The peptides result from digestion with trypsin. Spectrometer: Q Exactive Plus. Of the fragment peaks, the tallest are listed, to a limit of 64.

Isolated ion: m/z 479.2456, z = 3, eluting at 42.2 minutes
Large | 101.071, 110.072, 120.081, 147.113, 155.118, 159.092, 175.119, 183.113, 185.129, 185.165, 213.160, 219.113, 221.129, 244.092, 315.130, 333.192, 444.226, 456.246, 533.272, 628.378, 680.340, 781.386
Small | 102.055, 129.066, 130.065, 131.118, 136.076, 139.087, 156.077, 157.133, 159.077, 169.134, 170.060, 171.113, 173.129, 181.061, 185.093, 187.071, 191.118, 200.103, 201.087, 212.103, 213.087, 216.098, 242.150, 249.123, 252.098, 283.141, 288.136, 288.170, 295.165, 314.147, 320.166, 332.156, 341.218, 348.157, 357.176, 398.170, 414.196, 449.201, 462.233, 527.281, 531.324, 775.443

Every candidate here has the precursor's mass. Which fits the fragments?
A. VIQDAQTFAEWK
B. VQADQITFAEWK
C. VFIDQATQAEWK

A - VIQDAQTFAEWK.

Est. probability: 99%
Annotation: 120.081 [imm(F)]; 185.165 [a2]; 333.192 [y2]; 159.092 [imm(W)]; 101.071 [imm(Q)]; 533.272 [y4]; 147.113 [y1]; 244.092 [internal-QD]; 213.160 [b2]; 456.246 [b4]; 680.340 [y5]; 444.226 [y3-H2O]; 221.129 [internal-TF-CO]; 315.130 [internal-QDA]; 219.113 [internal-FA]; 781.386 [y6]; 462.233 [y3]; 242.150 [internal-IQ]; 249.123 [internal-TF]; 102.055 [imm(E)]; 201.087 [internal-AE]; 348.157 [internal-FAE]; 357.176 [internal-IQD]; 341.218 [b3]; 527.281 [b5]; 159.077 [internal-DA-CO]; 187.071 [internal-DA]; 449.201 [internal-TFAE]; 200.103 [internal-AQ]; 191.118 [internal-FA-CO]; 216.098 [internal-QD-CO]